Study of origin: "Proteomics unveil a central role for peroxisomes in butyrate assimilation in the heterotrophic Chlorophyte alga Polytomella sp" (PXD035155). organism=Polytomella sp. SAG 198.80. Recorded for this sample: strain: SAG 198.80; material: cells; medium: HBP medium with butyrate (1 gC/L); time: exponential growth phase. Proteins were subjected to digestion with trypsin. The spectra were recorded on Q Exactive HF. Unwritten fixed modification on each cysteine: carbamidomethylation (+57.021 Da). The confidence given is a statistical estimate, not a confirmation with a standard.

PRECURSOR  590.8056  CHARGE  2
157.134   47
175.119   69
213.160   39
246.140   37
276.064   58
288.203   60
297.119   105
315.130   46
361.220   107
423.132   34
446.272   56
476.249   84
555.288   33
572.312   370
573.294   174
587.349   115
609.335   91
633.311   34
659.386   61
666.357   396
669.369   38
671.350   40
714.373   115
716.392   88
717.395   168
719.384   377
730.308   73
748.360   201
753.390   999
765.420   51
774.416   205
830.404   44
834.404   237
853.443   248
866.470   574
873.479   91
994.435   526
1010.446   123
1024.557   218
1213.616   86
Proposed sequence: EGQLSGYLSAR
Estimated confidence: probable
Also possible: none
Modifications: none
Chemical formula: C50H81N15O18
Monoisotopic mass: 1179.5884 Da
Explained intensity: 37%
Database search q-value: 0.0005
Source protein: Glutamate--cysteine ligase (PPAR00522_LOCUS14924, A0A7S0V987)
Protein positions: 251-261
Neutral mass: 1179.597 Da
Order not fixed by the main ion series: E1-Q3, L8-A10
Fragment annotation: 175.119 -> y1, 446.272 -> y4, 609.335 -> y5, 666.357 -> y6, 753.390 -> y7, 866.470 -> y8, 315.130 -> b3, 297.119 -> b3-H2O, 830.404 -> b8-H2O